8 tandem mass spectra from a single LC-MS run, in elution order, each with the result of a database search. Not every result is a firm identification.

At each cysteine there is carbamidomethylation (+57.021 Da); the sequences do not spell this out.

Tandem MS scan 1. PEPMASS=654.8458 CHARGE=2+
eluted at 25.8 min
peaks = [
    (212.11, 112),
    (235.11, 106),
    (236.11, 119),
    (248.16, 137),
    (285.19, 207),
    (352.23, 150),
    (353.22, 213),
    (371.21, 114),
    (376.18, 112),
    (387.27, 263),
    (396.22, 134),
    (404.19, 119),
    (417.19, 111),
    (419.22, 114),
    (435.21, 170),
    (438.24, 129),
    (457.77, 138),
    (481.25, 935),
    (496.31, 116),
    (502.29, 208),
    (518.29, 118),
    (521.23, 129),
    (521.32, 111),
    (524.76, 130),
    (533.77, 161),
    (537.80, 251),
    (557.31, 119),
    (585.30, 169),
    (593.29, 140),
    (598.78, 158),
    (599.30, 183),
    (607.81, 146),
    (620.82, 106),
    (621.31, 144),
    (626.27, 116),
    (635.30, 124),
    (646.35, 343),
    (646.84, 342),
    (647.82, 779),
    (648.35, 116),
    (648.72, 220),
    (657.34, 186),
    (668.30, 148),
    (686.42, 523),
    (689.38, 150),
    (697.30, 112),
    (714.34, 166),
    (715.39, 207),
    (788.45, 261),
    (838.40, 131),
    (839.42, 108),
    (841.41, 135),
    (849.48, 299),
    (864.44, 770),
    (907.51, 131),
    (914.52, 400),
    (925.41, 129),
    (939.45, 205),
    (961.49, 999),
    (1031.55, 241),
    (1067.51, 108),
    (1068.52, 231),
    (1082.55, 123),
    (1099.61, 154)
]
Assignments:
- 521.23: y5
- 668.30: y6
- 838.40: y8
- 939.45: y9
- 1067.51: y10
- 788.45: b7
- 1031.55: b10
- 352.23: b3-H2O
- 353.22: b3-NH3
Proposed sequence: KIQTGIFGADMK
Chance of being right: 90%
Modifications: none

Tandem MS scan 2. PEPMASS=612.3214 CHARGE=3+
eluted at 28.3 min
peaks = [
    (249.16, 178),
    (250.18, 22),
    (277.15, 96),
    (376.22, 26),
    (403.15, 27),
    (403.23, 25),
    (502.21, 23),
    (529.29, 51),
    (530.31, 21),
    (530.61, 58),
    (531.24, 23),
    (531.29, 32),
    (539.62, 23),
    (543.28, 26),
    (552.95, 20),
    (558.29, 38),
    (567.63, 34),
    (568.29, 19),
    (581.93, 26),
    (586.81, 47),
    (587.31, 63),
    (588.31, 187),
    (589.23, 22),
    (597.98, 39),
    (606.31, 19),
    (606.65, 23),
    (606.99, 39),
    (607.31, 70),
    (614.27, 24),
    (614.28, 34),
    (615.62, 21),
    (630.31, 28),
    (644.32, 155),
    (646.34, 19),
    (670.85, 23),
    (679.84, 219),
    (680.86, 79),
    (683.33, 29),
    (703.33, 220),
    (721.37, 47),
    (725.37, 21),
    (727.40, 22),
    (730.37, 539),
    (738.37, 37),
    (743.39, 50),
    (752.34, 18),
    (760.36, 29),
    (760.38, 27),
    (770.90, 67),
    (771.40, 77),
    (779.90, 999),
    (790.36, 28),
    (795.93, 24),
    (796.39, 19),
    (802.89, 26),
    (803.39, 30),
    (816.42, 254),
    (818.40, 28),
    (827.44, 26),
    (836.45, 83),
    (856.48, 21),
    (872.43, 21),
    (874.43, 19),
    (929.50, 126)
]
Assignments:
- 403.23: y3
- 531.29: y4
- 588.31: y5
- 703.33: y6
- 816.42: y7
- 929.50: y8
- 529.29: y9^2+
- 586.81: y10^2+
- 644.32: y11^2+
- 679.84: y12^2+
- 730.37: y13^2+
- 779.90: y14^2+
- 836.45: y15^2+
- 277.15: b2
- 376.22: b3
- 670.85: y12-H2O^2+
- 721.37: y13-H2O^2+
- 770.90: y14-H2O^2+
- 771.40: y14-NH3^2+
- 827.44: y15-H2O^2+
- 760.36: b7-H2O
- 558.29: b10-NH3^2+
- 249.16: a2
- 606.31: p-H2O^3+
- 403.15: internal-TADD
- 587.31: y10^2+ M+1
Proposed sequence: YIVTADDKLIDGQVER
Chance of being right: 99%
Modifications: none

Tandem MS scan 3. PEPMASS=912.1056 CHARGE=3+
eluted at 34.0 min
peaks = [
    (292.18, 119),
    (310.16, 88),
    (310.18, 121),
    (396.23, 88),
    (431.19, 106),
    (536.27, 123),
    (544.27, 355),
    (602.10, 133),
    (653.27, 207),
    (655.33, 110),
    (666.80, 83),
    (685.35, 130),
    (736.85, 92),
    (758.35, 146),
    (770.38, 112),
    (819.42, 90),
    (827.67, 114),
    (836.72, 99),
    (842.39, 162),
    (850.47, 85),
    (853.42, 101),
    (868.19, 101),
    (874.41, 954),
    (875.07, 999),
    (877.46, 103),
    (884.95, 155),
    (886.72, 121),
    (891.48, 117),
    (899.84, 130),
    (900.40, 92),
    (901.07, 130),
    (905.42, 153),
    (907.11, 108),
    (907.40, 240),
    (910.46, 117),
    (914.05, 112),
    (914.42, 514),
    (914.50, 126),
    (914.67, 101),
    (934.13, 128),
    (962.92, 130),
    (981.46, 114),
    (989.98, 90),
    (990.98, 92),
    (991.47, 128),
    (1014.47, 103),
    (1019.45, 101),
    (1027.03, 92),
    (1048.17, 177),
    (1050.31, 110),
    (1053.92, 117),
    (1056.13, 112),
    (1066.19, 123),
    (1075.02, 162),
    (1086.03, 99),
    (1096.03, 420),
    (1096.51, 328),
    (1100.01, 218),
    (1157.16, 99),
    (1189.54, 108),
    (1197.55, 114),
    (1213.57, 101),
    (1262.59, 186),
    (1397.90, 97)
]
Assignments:
- 310.18: y2
- 536.27: y4
- 819.42: y13^2+
- 989.98: y16^2+
- 1096.03: y18^2+
- 1262.59: y21^2+
- 874.41: y22^3+
- 544.27: b5
- 853.42: b8
- 1100.01: b19^2+
- 981.46: y16-NH3^2+
Proposed sequence: IPFGEPDPDEVPPRYPYTQPEYK
Chance of being right: 90%
Modifications: none

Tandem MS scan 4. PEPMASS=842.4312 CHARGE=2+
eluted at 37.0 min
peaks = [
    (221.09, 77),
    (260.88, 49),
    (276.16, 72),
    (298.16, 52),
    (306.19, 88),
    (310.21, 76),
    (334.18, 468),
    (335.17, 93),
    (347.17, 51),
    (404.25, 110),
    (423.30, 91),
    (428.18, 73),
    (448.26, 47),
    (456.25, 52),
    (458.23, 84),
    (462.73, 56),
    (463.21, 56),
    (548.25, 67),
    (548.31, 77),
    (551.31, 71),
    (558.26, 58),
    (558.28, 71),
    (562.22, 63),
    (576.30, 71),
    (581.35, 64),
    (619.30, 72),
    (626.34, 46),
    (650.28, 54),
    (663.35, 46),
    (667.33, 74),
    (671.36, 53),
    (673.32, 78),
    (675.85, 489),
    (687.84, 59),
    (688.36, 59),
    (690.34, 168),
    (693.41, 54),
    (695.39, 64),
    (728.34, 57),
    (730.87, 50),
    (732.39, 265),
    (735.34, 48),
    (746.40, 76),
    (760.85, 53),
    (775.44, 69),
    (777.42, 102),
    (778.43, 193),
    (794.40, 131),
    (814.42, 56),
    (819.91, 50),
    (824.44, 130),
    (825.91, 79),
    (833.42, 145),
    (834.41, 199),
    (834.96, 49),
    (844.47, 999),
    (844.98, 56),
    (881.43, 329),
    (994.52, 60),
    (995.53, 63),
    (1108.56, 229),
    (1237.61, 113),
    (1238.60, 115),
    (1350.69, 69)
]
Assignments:
- 404.25: y3
- 551.31: y4
- 794.40: y6
- 881.43: y7
- 994.52: y8
- 1108.56: y9
- 1237.61: y10
- 619.30: y10^2+
- 1350.69: y11
- 675.85: y11^2+
- 732.39: y12^2+
- 221.09: b2
- 334.18: b3
- 576.30: b5
- 690.34: b6
- 667.33: y11-NH3^2+
- 558.28: b5-H2O
- 673.32: b6-NH3
- 548.31: a5
- 833.42: p-H2O^2+
- 995.53: y8 M+1
- 1238.60: y10 M+1
Proposed sequence: GYILENISNEFKEK
Chance of being right: 99%
Modifications: none

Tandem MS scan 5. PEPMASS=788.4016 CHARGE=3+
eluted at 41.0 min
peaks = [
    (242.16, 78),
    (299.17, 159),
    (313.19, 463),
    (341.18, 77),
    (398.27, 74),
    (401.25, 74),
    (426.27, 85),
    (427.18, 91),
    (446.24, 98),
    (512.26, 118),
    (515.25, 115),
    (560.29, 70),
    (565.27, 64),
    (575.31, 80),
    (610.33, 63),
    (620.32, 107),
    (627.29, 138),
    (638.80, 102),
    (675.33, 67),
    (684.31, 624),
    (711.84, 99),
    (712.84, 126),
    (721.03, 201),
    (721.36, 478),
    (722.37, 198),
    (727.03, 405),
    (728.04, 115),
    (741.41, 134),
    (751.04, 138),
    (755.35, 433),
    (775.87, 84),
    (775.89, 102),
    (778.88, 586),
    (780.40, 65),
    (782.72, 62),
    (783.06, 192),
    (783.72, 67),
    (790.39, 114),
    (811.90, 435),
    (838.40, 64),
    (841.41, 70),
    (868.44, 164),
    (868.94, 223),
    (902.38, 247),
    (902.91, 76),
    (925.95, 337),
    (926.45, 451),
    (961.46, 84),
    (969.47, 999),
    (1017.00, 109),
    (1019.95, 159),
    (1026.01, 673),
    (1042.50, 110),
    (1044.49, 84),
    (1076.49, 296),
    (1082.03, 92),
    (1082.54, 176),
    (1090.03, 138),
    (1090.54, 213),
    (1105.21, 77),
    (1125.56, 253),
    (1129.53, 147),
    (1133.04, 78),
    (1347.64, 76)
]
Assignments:
- 560.29: y10^2+
- 711.84: y13^2+
- 755.35: y14^2+
- 811.90: y15^2+
- 868.44: y16^2+
- 925.95: y17^2+
- 969.47: y18^2+
- 1026.01: y19^2+
- 1090.03: y20^2+
- 727.03: y20^3+
- 1125.56: y21^2+
- 313.19: b3
- 426.27: b4
- 741.41: b7
- 1017.00: y19-H2O^2+
- 398.27: a4
- 782.72: p-NH3^3+
- 868.94: y16^2+ M+1
- 926.45: y17^2+ M+1
- 1090.54: y20^2+ M+1
Proposed sequence: IAQLSDLLSSSEEGMKGVEELK
Chance of being right: 90%
Modifications: none

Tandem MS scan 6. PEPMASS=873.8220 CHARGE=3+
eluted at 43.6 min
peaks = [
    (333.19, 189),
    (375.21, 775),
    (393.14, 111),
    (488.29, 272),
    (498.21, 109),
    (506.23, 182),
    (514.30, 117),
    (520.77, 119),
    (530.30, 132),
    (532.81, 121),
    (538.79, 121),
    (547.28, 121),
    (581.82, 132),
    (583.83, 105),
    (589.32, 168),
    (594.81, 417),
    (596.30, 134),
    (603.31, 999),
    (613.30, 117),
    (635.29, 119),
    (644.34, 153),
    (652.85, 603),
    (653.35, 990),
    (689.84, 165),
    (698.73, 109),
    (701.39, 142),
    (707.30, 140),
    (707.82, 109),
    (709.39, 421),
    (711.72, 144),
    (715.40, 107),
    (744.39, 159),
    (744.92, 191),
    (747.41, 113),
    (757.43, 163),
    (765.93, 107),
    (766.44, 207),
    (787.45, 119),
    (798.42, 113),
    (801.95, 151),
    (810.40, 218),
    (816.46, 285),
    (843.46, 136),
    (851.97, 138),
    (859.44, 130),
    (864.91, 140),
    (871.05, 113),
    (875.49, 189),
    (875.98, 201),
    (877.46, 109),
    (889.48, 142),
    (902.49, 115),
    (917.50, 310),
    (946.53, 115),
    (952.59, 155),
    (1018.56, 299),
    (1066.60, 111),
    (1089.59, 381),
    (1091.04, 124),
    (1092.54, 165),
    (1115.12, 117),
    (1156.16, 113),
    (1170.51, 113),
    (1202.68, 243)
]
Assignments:
- 375.21: y3
- 488.29: y4
- 816.46: y7
- 917.50: y8
- 1018.56: y9
- 1089.59: y10
- 1202.68: y11
- 810.40: b7
- 1092.54: b10
- 603.31: b11^2+
- 652.85: b12^2+
- 709.39: b13^2+
- 765.93: b14^2+
- 851.97: b16^2+
- 902.49: b17^2+
- 1066.60: b20^2+
- 594.81: b11-NH3^2+
- 644.34: b12-NH3^2+
- 757.43: b14-NH3^2+
- 843.46: b16-NH3^2+
Proposed sequence: QNKPNDLPANIVIIATTSQILPMK
Chance of being right: 90%
Modifications: none

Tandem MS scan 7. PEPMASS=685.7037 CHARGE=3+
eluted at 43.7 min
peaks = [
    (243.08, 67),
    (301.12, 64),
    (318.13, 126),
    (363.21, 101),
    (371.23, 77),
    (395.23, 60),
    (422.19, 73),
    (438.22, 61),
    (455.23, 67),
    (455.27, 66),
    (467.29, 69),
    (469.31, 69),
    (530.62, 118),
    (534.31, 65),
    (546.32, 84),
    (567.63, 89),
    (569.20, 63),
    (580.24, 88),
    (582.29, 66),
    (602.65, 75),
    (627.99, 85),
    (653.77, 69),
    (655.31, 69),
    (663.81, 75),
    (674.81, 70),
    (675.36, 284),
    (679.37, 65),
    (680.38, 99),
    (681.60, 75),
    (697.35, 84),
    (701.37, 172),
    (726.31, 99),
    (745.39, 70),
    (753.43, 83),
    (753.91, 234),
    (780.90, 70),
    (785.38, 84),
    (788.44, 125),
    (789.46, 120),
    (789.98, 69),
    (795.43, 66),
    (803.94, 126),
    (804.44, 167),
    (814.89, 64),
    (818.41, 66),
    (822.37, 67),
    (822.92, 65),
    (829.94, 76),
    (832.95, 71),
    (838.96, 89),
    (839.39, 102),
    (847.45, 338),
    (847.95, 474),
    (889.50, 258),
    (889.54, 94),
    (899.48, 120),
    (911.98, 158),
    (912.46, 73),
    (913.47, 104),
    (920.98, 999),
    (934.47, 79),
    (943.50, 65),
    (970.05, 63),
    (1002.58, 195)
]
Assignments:
- 546.32: y5
- 675.36: y6
- 788.44: y7
- 889.50: y8
- 1002.58: y9
- 753.43: y13^2+
- 803.94: y14^2+
- 847.45: y15^2+
- 920.98: y16^2+
- 697.35: b6
- 795.43: y14-NH3^2+
- 838.96: y15-NH3^2+
- 911.98: y16-H2O^2+
- 912.46: y16-NH3^2+
- 804.44: y14^2+ M+1
- 847.95: y15^2+ M+1
Proposed sequence: TIFSTFENIITIEDGVKK
Chance of being right: 99%
Modifications: none

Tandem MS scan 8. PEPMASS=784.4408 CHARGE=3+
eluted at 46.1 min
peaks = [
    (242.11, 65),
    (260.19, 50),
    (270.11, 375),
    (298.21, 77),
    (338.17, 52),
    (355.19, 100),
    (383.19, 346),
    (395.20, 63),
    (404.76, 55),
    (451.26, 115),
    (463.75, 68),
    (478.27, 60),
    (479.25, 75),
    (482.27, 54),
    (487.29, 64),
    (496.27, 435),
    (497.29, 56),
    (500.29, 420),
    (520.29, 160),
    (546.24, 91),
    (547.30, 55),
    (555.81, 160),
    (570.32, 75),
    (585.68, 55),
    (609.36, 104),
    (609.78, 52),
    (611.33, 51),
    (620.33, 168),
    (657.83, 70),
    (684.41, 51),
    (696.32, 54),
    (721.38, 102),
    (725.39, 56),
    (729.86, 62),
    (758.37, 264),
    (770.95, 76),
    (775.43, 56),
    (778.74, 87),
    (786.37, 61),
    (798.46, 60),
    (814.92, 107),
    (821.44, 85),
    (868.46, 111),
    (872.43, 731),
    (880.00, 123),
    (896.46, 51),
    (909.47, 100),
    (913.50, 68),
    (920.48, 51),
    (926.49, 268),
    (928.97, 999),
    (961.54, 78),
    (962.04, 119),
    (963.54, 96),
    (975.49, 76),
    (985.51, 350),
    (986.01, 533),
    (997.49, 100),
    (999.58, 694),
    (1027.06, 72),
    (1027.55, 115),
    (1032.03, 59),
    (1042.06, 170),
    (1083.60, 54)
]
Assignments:
- 999.58: y9
- 500.29: y9^2+
- 570.32: b5
- 926.49: b8
- 909.47: b8-NH3
Proposed sequence: QNTIILNELAEIPQALQTTLK
Chance of being right: 60%

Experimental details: The sample comes from Flavobacterium sp. F52. Conditions of this sample: strain: DSM2064 (UW101); material: whole cells; medium: minimal A medium with glucose. The digesting enzyme was trypsin. Spectra were acquired on Orbitrap Fusion.